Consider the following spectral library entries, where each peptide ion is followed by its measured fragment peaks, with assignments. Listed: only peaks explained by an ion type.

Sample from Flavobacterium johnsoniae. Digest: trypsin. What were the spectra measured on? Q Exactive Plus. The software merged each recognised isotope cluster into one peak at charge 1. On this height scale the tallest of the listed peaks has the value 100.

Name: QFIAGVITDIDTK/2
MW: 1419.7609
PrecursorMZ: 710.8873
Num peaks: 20
120.081 69 imm. F
129.102 89 y1-H2O
130.086 65 y1-NH3
147.113 100 y1
248.139 41 a2
248.162 20 y2
258.123 33 b2-H2O
276.134 40 b2
363.186 18 y3
371.205 14 b3-H2O
372.191 22 b3-NH3
389.217 23 b3
476.272 17 y4
591.298 10 y5
692.343 40 y6
701.881 26 parent-H2O 2+
805.430 46 y7
961.516 52 y9
1032.554 70 y10
1145.634 21 y11
Estimated probability: 0.99

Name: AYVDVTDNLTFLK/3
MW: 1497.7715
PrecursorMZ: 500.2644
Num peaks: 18
120.081 36 imm. F
129.102 24 y1-H2O
130.086 19 y1-NH3
136.076 100 imm. Y
147.113 39 y1
187.107 34 internal VD-CO
207.113 91 a2
215.103 29 internal VD
221.128 12 internal TF-CO
235.107 47 b2
249.123 23 internal TF
260.195 26 y2
407.264 18 y3
449.198 23 b4
508.313 58 y4
621.397 18 y5
850.459 11 y7
951.503 14 y8
Estimated probability: 0.99